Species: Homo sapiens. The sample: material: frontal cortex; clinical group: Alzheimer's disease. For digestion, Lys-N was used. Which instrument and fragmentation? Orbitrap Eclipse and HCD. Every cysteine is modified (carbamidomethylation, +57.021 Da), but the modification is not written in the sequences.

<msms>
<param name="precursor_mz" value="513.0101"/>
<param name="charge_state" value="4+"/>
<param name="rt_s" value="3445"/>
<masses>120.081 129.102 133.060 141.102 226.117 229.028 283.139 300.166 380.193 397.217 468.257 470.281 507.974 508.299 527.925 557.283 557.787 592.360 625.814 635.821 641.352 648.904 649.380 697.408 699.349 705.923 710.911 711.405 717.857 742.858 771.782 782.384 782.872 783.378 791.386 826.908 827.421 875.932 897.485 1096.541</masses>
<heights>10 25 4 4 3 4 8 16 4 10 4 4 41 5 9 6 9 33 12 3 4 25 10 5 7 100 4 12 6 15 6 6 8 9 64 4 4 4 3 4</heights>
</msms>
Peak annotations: 557.283 = y8++, 625.814 = y9++ +H, 699.349 = y10++ +F, 742.858 = y11++ +S, 791.386 = y12++ +P, 527.925 = y12+++, 826.908 = y13++ +A, 300.166 = b3 +KGN, 397.217 = b4 +P, 468.257 = b5 +A, 1096.541 = y8-NH3, 782.872 = y12-NH3++, 283.139 = b3-NH3, 380.193 = b4-NH3, 226.117 = b5-NH3++, 782.384 = b8-NH3, 120.081 = imm F, 557.787 = y8++ isotope, 783.378 = y12-NH3++ isotope
Best match: KGNPAPSFHWTRNSRFF, 0.90
Theoretical neutral mass: 2048.0129 Da
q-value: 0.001
Peptide ends: one end was not made by the enzyme
Stretches of unproven order: K1-N3, W10-F17